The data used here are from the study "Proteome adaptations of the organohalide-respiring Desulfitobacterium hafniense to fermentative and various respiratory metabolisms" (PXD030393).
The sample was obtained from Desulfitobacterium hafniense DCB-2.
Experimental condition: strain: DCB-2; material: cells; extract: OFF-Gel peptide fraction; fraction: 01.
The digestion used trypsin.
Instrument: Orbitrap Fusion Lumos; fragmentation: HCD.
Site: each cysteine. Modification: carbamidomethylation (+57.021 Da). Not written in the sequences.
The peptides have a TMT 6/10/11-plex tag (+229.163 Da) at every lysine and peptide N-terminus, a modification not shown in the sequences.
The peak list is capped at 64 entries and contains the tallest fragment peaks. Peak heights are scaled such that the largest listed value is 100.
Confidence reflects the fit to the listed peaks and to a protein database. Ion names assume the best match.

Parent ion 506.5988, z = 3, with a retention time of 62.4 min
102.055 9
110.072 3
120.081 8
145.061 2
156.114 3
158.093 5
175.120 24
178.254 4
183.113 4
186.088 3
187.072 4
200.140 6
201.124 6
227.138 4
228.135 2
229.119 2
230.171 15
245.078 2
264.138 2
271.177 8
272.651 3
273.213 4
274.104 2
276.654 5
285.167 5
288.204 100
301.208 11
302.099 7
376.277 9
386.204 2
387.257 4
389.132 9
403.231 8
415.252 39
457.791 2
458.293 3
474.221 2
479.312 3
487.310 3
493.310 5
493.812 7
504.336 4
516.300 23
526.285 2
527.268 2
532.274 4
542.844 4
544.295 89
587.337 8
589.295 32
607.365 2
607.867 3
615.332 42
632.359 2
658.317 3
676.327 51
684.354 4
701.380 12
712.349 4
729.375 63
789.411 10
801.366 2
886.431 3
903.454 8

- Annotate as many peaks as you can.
  175.120: y1 +R, 288.204: y2 +I, 403.231: y3 +D, 532.274: y4 +E, 589.295: y5 +G, 676.327: y6 +S, 789.411: y7 +L, 903.454: y8 +N, 301.208: b1 +A, 415.252: b2 +N, 544.295: b3 +E, 615.332: b4 +A, 729.375: b5 +N, 158.093: y1-NH3, 271.177: y2-NH3, 386.204: y3-NH3, 658.317: y6-H2O, 886.431: y8-NH3, 526.285: b3-H2O, 527.268: b3-NH3, 712.349: b5-NH3, 273.213: a1, 387.257: a2, 516.300: a3, 587.337: a4, 701.380: a5, 145.061: internal SG, 183.113: internal LS-H2O, 186.088: internal AN, 187.072: internal GE, 200.140: internal NL-CO, 201.124: internal LS, 228.135: internal NL, 229.119: internal DI, 245.078: internal ED, 274.104: internal SGE, 302.099: internal GED, 389.132: internal SGED, 102.055: immonium E, 230.171: tag ion

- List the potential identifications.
  * ANEANLSGEDIR (secure)

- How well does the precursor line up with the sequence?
  By calculation the m/z is 506.5968, which means an error of +4.0 ppm.

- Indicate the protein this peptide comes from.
  DNA gyrase subunit B (gyrB, B8FXX0), residues 316 to 327.

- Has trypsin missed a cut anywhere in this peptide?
  No missed sites.

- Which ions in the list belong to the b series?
  b1, b2, b3, b4 and b5.